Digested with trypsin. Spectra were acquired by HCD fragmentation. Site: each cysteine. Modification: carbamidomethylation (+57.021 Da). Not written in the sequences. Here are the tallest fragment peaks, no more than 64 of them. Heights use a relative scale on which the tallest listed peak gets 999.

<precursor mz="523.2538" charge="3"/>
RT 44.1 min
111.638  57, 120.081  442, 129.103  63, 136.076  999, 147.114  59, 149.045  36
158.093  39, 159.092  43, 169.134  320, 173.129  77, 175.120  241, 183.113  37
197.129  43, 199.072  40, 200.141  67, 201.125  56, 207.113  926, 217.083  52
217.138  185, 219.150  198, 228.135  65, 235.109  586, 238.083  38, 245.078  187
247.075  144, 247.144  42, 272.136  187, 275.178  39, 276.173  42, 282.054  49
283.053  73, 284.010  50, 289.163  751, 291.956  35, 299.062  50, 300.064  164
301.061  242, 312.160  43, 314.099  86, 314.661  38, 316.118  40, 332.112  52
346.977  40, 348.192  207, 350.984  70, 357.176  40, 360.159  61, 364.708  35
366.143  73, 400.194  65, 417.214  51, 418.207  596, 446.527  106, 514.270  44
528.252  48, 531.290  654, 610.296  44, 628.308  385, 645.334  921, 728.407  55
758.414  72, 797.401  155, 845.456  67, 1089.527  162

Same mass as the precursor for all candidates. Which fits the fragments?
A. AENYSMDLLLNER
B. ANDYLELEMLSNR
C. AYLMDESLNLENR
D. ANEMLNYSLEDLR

C

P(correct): 99%
Peak identities: 175.120 y1 +R; 289.163 y2 +N; 418.207 y3 +E; 531.290 y4 +L; 645.334 y5 +N; 758.414 y6 +L; 845.456 y7 +S; 1089.527 y9 +DE; 235.109 b2 +AY; 348.192 b3 +L; 158.093 y1-17; 272.136 y2-17; 400.194 y3-18; 514.270 y4-17; 628.308 y5-17; 314.661 y5-17^2; 207.113 a2; 173.129 int(SL-28); 183.113 int(SL-18); 199.072 int(ES-18); 200.141 int(LN-28); 201.125 int(SL); 217.083 int(ES); 228.135 int(LN); 245.078 int(DE); 247.075 int(MD); 314.099 int(DES-18); 332.112 int(DES); 357.176 int(NLE); 360.159 int(LMD); 136.076 immonium Y